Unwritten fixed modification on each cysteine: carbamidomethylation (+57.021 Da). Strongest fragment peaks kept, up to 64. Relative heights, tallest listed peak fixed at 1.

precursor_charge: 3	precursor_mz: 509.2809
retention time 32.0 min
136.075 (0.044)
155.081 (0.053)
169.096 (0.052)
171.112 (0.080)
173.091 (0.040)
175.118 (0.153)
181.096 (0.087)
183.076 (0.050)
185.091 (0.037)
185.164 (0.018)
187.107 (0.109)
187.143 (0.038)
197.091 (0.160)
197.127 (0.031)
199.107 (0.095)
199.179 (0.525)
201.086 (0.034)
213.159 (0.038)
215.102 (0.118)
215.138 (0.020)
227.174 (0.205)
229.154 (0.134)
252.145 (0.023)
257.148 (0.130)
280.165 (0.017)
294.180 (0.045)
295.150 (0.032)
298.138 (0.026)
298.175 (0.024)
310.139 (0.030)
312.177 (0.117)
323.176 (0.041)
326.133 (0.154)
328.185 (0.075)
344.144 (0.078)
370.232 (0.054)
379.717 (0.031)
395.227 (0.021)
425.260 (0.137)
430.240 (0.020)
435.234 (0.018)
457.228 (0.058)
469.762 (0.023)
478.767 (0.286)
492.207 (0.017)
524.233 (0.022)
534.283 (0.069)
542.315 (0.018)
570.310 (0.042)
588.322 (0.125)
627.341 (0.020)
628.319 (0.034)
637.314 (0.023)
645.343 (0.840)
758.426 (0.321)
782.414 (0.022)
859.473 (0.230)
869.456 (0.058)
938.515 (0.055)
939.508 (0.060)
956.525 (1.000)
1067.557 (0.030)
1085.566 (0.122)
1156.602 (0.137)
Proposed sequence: ILE(+14.02)AEPTIGYIHR
How sure: 90%
Formula: C70H112N18O20
Calculated mass: 1524.8300 Da
Protein match: NADH-quinone oxidoreductase subunit D (nuoD, A5FKI7)
Residues: 54-66
Organism: Flavobacterium johnsoniae
Peak identities: 956.53 y8+, 645.34 y5+, 199.18 a2+, 758.43 y6+, 478.77 y8++, 859.47 y7+, 227.17 b2+, 197.09 internal E(+14.02)A-H2O, 326.13 internal E(+14.02)AE-H2O, 175.12 y1+, 425.26 y3+, 1156.60 y10+, 229.15 internal LE(+14.02)-CO, 257.15 internal LE(+14.02), 588.32 y4+, 1085.57 y9+, 215.10 internal E(+14.02)A, 312.18 y2+, 187.11 internal E(+14.02)A-CO, 199.11 internal PT, 181.10 internal PT-H2O, 171.11 internal IG, 344.14 internal E(+14.02)AE, 328.19 internal LE(+14.02)A, 534.28 y9-H2O++, 939.51 y8-NH3+, 457.23 internal LE(+14.02)AE, 938.52 b9+, 370.23 b3+, 183.08 internal AE-H2O, 136.08 immonium Y, 570.31 b5+, 323.18 y5++, 173.09 internal AE-CO, 187.14 internal TI-CO, 201.09 internal AE, 628.32 y5-NH3+, 295.15 y2-NH3+, 379.72 y6++, 197.13 internal TI-H2O, 1067.56 y9-H2O+, 298.14 internal AEP, 469.76 y8-H2O++, 430.24 y7++, 215.14 internal TI, 542.32 a5+

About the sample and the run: Source species: Flavobacterium johnsoniae UW101. Conditions of this sample: strain: UW101; material: soluble fraction; extract: SDS-PAGE gel bands, trypsin digest. Cleavage enzyme: trypsin. Source instrument: Orbitrap Fusion Lumos.